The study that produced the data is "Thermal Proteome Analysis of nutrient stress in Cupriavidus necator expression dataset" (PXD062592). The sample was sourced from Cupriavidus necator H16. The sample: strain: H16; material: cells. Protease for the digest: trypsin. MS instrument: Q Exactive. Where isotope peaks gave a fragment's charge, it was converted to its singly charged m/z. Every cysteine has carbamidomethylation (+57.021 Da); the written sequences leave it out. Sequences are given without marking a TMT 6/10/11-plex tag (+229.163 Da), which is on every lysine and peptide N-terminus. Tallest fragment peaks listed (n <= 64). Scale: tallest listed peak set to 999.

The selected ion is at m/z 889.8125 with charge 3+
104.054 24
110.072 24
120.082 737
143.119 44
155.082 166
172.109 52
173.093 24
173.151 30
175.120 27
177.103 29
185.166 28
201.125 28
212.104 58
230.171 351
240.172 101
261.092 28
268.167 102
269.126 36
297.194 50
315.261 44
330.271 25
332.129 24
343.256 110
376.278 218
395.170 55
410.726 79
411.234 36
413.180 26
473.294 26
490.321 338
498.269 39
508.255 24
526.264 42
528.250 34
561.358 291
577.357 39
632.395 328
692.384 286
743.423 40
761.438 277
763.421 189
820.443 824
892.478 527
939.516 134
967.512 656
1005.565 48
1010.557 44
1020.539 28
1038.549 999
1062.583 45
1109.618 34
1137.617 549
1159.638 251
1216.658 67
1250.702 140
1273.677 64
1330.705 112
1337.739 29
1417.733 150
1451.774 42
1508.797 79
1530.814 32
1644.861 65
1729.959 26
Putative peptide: LFSDAGFAVISGGGPGIMEAANK (prob. 99%)
Formula: C114[13C]8H193N27[15N]2O35S
Theoretical neutral mass: 2666.4144 Da
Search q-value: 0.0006
Neutral mass: 2666.416 Da
Peak labels: immonium M = 104.054, immonium F = 120.082, int. GP = 155.082, int. IS = 201.125, int. GGP = 212.104, intact tag = 230.171, int. ME = 261.092, int. PGI = 268.167, int. GGGP = 269.126, a1 = 315.261, int. MEA = 332.129, b1 = 343.256, y1 = 376.278, y2-NH3 = 473.294, b2 = 490.321, int. PGIME = 528.250, y3 = 561.358, b3 = 577.357, y4 = 632.395, b4 = 692.384, y5-H2O = 743.423, y5 = 761.438, b5 = 763.421, b6 = 820.443, y6 = 892.478, a7 = 939.516, b7 = 967.512, y7 = 1005.565, a8 = 1010.557, b8-H2O = 1020.539, b8 = 1038.549, y8 = 1062.583, a9 = 1109.618, b9 = 1137.617, y9 = 1159.638, y10 = 1216.658, b10 = 1250.702, y11 = 1273.677, y12 = 1330.705, b11 = 1337.739, y13 = 1417.733, b13 = 1451.774, b14 = 1508.797, y14 = 1530.814, b16-H2O = 1644.861